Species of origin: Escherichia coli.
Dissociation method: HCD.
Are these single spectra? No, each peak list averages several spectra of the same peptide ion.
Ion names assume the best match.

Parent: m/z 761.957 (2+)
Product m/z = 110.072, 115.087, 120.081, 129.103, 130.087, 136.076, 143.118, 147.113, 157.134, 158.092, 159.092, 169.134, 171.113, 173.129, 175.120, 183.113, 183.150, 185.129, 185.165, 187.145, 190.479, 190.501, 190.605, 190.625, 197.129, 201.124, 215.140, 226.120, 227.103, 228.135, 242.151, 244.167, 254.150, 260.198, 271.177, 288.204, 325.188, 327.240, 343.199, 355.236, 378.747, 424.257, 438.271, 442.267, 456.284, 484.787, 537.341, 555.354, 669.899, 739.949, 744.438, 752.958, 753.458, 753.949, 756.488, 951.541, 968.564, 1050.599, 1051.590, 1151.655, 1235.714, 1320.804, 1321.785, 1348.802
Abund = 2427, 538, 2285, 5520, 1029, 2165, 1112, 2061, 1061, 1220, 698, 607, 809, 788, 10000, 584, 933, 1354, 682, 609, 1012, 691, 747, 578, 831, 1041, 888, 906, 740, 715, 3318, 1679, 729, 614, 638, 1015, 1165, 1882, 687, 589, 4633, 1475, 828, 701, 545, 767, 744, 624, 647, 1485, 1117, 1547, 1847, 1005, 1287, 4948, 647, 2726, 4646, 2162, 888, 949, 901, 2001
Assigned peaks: int(GI-CO) 143.118, a2+ 157.134, y1-NH3+ 158.092, int(VP-CO) 169.134, int(GI) 171.113, int(TV-CO) 173.129, y1+ 175.120, int(TV-H2O) 183.113, b2+ 185.129, int(IT-CO) 187.145, int(VP) 197.129, int(TV) 201.124, int(IT) 215.140, b3+ 242.151, y2-NH3+ 271.177, y2+ 288.204, a4+ 327.240, int(AGIT) 343.199, b4+ 355.236, b5-H2O+ 438.271, b5+ 456.284, y8++ 484.787, b6-H2O+ 537.341, b6+ 555.354, y12++ 669.899, precursor-H2O++ 752.958, precursor-H2O++ 13C 753.458, precursor-H2O++ 13C2 753.949, y6+ 756.488, y8-NH3+ 951.541, y8+ 968.564, y10-NH3+ 1151.655, b12+ 1235.714, a13+ 1320.804, b13+ 1348.802
Top hit: LAGITVPDRVNVIR (confidence 99%)
Modifications: none
Elemental formula: C67H119N21O19
Calculated monoisotopic mass: 1521.8991 Da
Explained intensity: 53%
Cleavages seen: 8 of 13
From protein: NADH-quinone oxidoreductase subunit C/D (nuoC, P33599)
Residues: 290-303
Organism: Escherichia coli
Stretches of unproven order: L1-A2, P7-D8, R9-V12